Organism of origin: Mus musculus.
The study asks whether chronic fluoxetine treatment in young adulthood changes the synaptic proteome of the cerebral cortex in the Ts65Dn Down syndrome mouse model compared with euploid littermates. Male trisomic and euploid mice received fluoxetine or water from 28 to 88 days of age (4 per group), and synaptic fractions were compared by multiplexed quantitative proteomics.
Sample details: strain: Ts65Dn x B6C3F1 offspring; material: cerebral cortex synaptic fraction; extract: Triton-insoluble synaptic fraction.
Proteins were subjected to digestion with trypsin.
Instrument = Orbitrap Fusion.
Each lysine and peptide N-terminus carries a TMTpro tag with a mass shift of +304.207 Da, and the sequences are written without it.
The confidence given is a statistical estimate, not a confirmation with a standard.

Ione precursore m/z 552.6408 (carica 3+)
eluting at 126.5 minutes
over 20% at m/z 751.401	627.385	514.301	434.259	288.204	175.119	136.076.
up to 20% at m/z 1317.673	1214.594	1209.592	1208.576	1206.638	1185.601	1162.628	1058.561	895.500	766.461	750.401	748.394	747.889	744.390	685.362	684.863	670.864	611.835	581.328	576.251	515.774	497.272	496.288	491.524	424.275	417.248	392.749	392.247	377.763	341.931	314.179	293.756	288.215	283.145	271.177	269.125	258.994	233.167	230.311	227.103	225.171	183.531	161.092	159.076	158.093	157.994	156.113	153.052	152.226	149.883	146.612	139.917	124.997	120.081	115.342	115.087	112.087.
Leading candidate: EFYERLPELR
P(correct): 99%
Not ruled out: nothing close
Mods: only the fixed ones
Mass error: +0.1 ppm
Intensity explained: 57%
Backbone bonds with an ion: 9 of 9
Protein match: Glycogen phosphorylase, brain form (Pygb, Q8CI94)
Protein positions: 731-740
Organism: Mus musculus
Ion assignments: y2+ (288.204), y1+ (175.119), imm. Y (136.076), b1+ (434.259), y4+ (514.301), y5+ (627.385), b2+ (581.328), internal-PE (227.103), y4-H2O+ (496.288), y9++ (611.835), y6-NH3+ (766.461), imm. F (120.081), b3+ (744.390), y4-NH3+ (497.272), y2-NH3+ (271.177), y7-NH3+ (895.500), y8-NH3+ (1058.561), y3+ (417.248), b8++ iso1 (685.362), imm. R-NH3 (112.087), y6++ (392.247), b8++ (684.863), y1-NH3+ (158.093)